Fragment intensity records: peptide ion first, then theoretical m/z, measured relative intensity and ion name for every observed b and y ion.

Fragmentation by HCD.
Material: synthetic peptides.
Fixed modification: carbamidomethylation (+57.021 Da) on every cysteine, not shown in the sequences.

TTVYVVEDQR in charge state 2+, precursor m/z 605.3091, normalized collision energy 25
peak_mz = 175.12; relInt = 30; assignment = y1
peak_mz = 203.10; relInt = 330; assignment = b2
peak_mz = 302.17; relInt = 240; assignment = b3
peak_mz = 303.18; relInt = 250; assignment = y2
peak_mz = 373.20; relInt = 10; assignment = y6^2
peak_mz = 418.20; relInt = 100; assignment = y3
peak_mz = 454.73; relInt = 50; assignment = y7^2
peak_mz = 465.23; relInt = 190; assignment = b4
peak_mz = 504.26; relInt = 110; assignment = y8^2
peak_mz = 547.25; relInt = 320; assignment = y4
peak_mz = 564.30; relInt = 110; assignment = b5
peak_mz = 646.32; relInt = 860; assignment = y5
peak_mz = 663.37; relInt = 20; assignment = b6
peak_mz = 745.38; relInt = 710; assignment = y6
peak_mz = 908.45; relInt = 1000; assignment = y7
peak_mz = 1007.52; relInt = 360; assignment = y8

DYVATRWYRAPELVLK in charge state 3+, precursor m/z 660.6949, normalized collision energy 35
peak_mz = 147.11; relInt = 1000; assignment = y1
peak_mz = 260.20; relInt = 580; assignment = y2
peak_mz = 279.10; relInt = 230; assignment = b2
peak_mz = 359.27; relInt = 50; assignment = y3
peak_mz = 378.17; relInt = 70; assignment = b3
peak_mz = 449.20; relInt = 10; assignment = b4
peak_mz = 472.35; relInt = 40; assignment = y4
peak_mz = 606.30; relInt = 100; assignment = b9^2
peak_mz = 637.87; relInt = 10; assignment = y10^2
peak_mz = 641.82; relInt = 40; assignment = b10^2
peak_mz = 690.35; relInt = 20; assignment = b11^2
peak_mz = 706.35; relInt = 20; assignment = b6
peak_mz = 754.87; relInt = 910; assignment = b12^2
peak_mz = 769.48; relInt = 10; assignment = y7
peak_mz = 801.96; relInt = 50; assignment = y13^2
peak_mz = 811.41; relInt = 780; assignment = b13^2
peak_mz = 851.49; relInt = 60; assignment = y14^2
peak_mz = 860.94; relInt = 760; assignment = b14^2
peak_mz = 917.49; relInt = 230; assignment = b15^2

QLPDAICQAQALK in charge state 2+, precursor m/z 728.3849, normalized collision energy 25
peak_mz = 147.11; relInt = 40; assignment = y1
peak_mz = 242.15; relInt = 160; assignment = b2
peak_mz = 260.20; relInt = 20; assignment = y2
peak_mz = 331.23; relInt = 30; assignment = y3
peak_mz = 459.29; relInt = 20; assignment = y4
peak_mz = 530.33; relInt = 20; assignment = y5
peak_mz = 607.81; relInt = 1000; assignment = y11^2
peak_mz = 638.35; relInt = 10; assignment = b6
peak_mz = 658.39; relInt = 40; assignment = y6
peak_mz = 664.36; relInt = 50; assignment = y12^2
peak_mz = 818.42; relInt = 220; assignment = y7
peak_mz = 931.50; relInt = 90; assignment = y8
peak_mz = 1002.54; relInt = 70; assignment = y9
peak_mz = 1117.57; relInt = 40; assignment = y10
peak_mz = 1214.62; relInt = 600; assignment = y11

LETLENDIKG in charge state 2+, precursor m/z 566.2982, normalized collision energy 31
peak_mz = 204.13; relInt = 350; assignment = y2
peak_mz = 243.13; relInt = 950; assignment = b2
peak_mz = 317.22; relInt = 220; assignment = y3
peak_mz = 344.18; relInt = 200; assignment = b3
peak_mz = 546.29; relInt = 170; assignment = y5
peak_mz = 675.33; relInt = 490; assignment = y6
peak_mz = 788.41; relInt = 320; assignment = y7
peak_mz = 889.46; relInt = 1000; assignment = y8
peak_mz = 1018.51; relInt = 310; assignment = y9

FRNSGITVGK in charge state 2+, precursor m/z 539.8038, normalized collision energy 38
peak_mz = 147.11; relInt = 390; assignment = y1
peak_mz = 204.13; relInt = 1000; assignment = y2
peak_mz = 281.64; relInt = 40; assignment = b5^2
peak_mz = 303.20; relInt = 190; assignment = y3
peak_mz = 304.18; relInt = 50; assignment = b2
peak_mz = 388.71; relInt = 130; assignment = b7^2
peak_mz = 404.25; relInt = 90; assignment = y4
peak_mz = 418.22; relInt = 30; assignment = b3
peak_mz = 505.25; relInt = 30; assignment = b4
peak_mz = 562.27; relInt = 340; assignment = b5
peak_mz = 675.36; relInt = 430; assignment = b6
peak_mz = 775.43; relInt = 50; assignment = y8
peak_mz = 776.40; relInt = 680; assignment = b7
peak_mz = 875.47; relInt = 170; assignment = b8
peak_mz = 932.49; relInt = 180; assignment = b9

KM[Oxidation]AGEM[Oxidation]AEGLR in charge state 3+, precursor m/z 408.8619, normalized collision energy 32
peak_mz = 175.12; relInt = 350; assignment = y1
peak_mz = 267.12; relInt = 50; assignment = b5^2
peak_mz = 276.14; relInt = 50; assignment = b2
peak_mz = 288.20; relInt = 60; assignment = y2
peak_mz = 340.64; relInt = 110; assignment = b6^2
peak_mz = 345.22; relInt = 1000; assignment = y3
peak_mz = 347.17; relInt = 70; assignment = b3
peak_mz = 404.20; relInt = 90; assignment = b4
peak_mz = 474.27; relInt = 720; assignment = y4
peak_mz = 533.24; relInt = 710; assignment = b5
peak_mz = 545.30; relInt = 870; assignment = y5
peak_mz = 680.27; relInt = 110; assignment = b6
peak_mz = 692.34; relInt = 20; assignment = y6
peak_mz = 751.31; relInt = 40; assignment = b7

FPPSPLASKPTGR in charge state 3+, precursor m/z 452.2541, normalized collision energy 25
peak_mz = 215.62; relInt = 20; assignment = y4^2
peak_mz = 245.13; relInt = 120; assignment = b2
peak_mz = 430.24; relInt = 110; assignment = y4
peak_mz = 463.77; relInt = 360; assignment = y9^2
peak_mz = 507.29; relInt = 80; assignment = y10^2
peak_mz = 555.82; relInt = 1000; assignment = y11^2
peak_mz = 558.34; relInt = 10; assignment = y5
peak_mz = 604.34; relInt = 120; assignment = y12^2
peak_mz = 645.37; relInt = 50; assignment = y6
peak_mz = 716.40; relInt = 40; assignment = y7
peak_mz = 829.49; relInt = 10; assignment = y8
peak_mz = 926.54; relInt = 40; assignment = y9

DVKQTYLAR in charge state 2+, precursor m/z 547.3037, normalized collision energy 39
peak_mz = 175.12; relInt = 280; assignment = y1
peak_mz = 215.10; relInt = 50; assignment = b2
peak_mz = 246.16; relInt = 90; assignment = y2
peak_mz = 343.20; relInt = 10; assignment = b3
peak_mz = 359.24; relInt = 90; assignment = y3
peak_mz = 440.26; relInt = 310; assignment = y7^2
peak_mz = 471.26; relInt = 60; assignment = b4
peak_mz = 489.79; relInt = 40; assignment = y8^2
peak_mz = 522.30; relInt = 200; assignment = y4
peak_mz = 572.30; relInt = 10; assignment = b5
peak_mz = 623.35; relInt = 770; assignment = y5
peak_mz = 751.41; relInt = 1000; assignment = y6
peak_mz = 879.50; relInt = 290; assignment = y7

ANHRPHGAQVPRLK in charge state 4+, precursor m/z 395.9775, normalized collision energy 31
peak_mz = 147.11; relInt = 110; assignment = y1
peak_mz = 186.09; relInt = 40; assignment = b2
peak_mz = 240.13; relInt = 20; assignment = b4^2
peak_mz = 257.18; relInt = 100; assignment = y4^2
peak_mz = 257.46; relInt = 20; assignment = b7^3
peak_mz = 260.20; relInt = 10; assignment = y2
peak_mz = 281.14; relInt = 40; assignment = b8^3
peak_mz = 306.71; relInt = 10; assignment = y5^2
peak_mz = 323.15; relInt = 30; assignment = b3
peak_mz = 323.83; relInt = 40; assignment = b9^3
peak_mz = 357.18; relInt = 50; assignment = b6^2
peak_mz = 368.22; relInt = 20; assignment = y10^3
peak_mz = 385.69; relInt = 180; assignment = b7^2
peak_mz = 416.30; relInt = 40; assignment = y3
peak_mz = 420.25; relInt = 40; assignment = y11^3
peak_mz = 421.21; relInt = 390; assignment = b8^2
peak_mz = 441.24; relInt = 100; assignment = b12^3
peak_mz = 465.94; relInt = 280; assignment = y12^3
peak_mz = 478.93; relInt = 20; assignment = b13^3
peak_mz = 479.25; relInt = 110; assignment = b4
peak_mz = 485.24; relInt = 440; assignment = b9^2
peak_mz = 503.30; relInt = 50; assignment = y9^2
peak_mz = 503.96; relInt = 80; assignment = y13^3
peak_mz = 513.35; relInt = 1000; assignment = y4
peak_mz = 534.78; relInt = 20; assignment = b10^2
peak_mz = 551.83; relInt = 30; assignment = y10^2
peak_mz = 612.42; relInt = 90; assignment = y5
peak_mz = 629.88; relInt = 40; assignment = y11^2
peak_mz = 713.36; relInt = 20; assignment = b6
peak_mz = 740.48; relInt = 60; assignment = y6
peak_mz = 811.51; relInt = 10; assignment = y7
peak_mz = 841.42; relInt = 40; assignment = b8
peak_mz = 868.54; relInt = 50; assignment = y8

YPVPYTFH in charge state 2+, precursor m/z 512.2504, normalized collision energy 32
peak_mz = 156.08; relInt = 340; assignment = y1
peak_mz = 261.12; relInt = 510; assignment = b2
peak_mz = 303.15; relInt = 200; assignment = y2
peak_mz = 332.66; relInt = 240; assignment = y5^2
peak_mz = 360.19; relInt = 70; assignment = b3
peak_mz = 404.19; relInt = 170; assignment = y3
peak_mz = 430.72; relInt = 30; assignment = y7^2
peak_mz = 567.26; relInt = 100; assignment = y4
peak_mz = 664.31; relInt = 1000; assignment = y5
peak_mz = 763.38; relInt = 130; assignment = y6
peak_mz = 860.43; relInt = 50; assignment = y7

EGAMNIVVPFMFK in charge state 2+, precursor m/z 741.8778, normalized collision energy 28
peak_mz = 147.11; relInt = 40; assignment = y1
peak_mz = 187.07; relInt = 50; assignment = b2
peak_mz = 258.11; relInt = 260; assignment = b3
peak_mz = 294.18; relInt = 80; assignment = y2
peak_mz = 389.15; relInt = 50; assignment = b4
peak_mz = 425.22; relInt = 70; assignment = y3
peak_mz = 503.19; relInt = 90; assignment = b5
peak_mz = 572.29; relInt = 30; assignment = y4
peak_mz = 616.28; relInt = 130; assignment = b6
peak_mz = 669.34; relInt = 870; assignment = y5
peak_mz = 715.34; relInt = 60; assignment = b7
peak_mz = 768.41; relInt = 450; assignment = y6
peak_mz = 814.41; relInt = 60; assignment = b8
peak_mz = 867.48; relInt = 1000; assignment = y7
peak_mz = 980.56; relInt = 300; assignment = y8
peak_mz = 1094.61; relInt = 330; assignment = y9
peak_mz = 1225.65; relInt = 70; assignment = y10

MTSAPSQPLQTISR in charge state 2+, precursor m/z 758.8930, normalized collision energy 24
peak_mz = 175.12; relInt = 20; assignment = y1
peak_mz = 233.10; relInt = 120; assignment = b2
peak_mz = 262.15; relInt = 60; assignment = y2
peak_mz = 320.13; relInt = 70; assignment = b3
peak_mz = 375.24; relInt = 30; assignment = y3
peak_mz = 391.16; relInt = 170; assignment = b4
peak_mz = 471.77; relInt = 10; assignment = y8^2
peak_mz = 476.28; relInt = 80; assignment = y4
peak_mz = 488.22; relInt = 10; assignment = b5
peak_mz = 563.81; relInt = 800; assignment = y10^2
peak_mz = 575.25; relInt = 10; assignment = b6
peak_mz = 599.33; relInt = 170; assignment = y11^2
peak_mz = 604.34; relInt = 40; assignment = y5
peak_mz = 642.85; relInt = 70; assignment = y12^2
peak_mz = 693.37; relInt = 40; assignment = y13^2
peak_mz = 703.31; relInt = 80; assignment = b7
peak_mz = 717.43; relInt = 10; assignment = y6
peak_mz = 814.48; relInt = 550; assignment = y7
peak_mz = 942.54; relInt = 60; assignment = y8
peak_mz = 1029.57; relInt = 90; assignment = y9
peak_mz = 1041.50; relInt = 10; assignment = b10
peak_mz = 1126.62; relInt = 1000; assignment = y10
peak_mz = 1197.66; relInt = 40; assignment = y11
peak_mz = 1284.69; relInt = 90; assignment = y12
peak_mz = 1385.74; relInt = 10; assignment = y13

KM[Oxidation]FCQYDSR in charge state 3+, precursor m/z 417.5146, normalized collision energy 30
peak_mz = 175.12; relInt = 250; assignment = y1
peak_mz = 189.09; relInt = 20; assignment = y3^2
peak_mz = 262.15; relInt = 1000; assignment = y2
peak_mz = 276.14; relInt = 170; assignment = b2
peak_mz = 292.12; relInt = 40; assignment = b4^2
peak_mz = 377.18; relInt = 840; assignment = y3
peak_mz = 423.21; relInt = 160; assignment = b3
peak_mz = 540.24; relInt = 440; assignment = y4
peak_mz = 583.24; relInt = 130; assignment = b4
peak_mz = 668.30; relInt = 90; assignment = y5
peak_mz = 711.30; relInt = 40; assignment = b5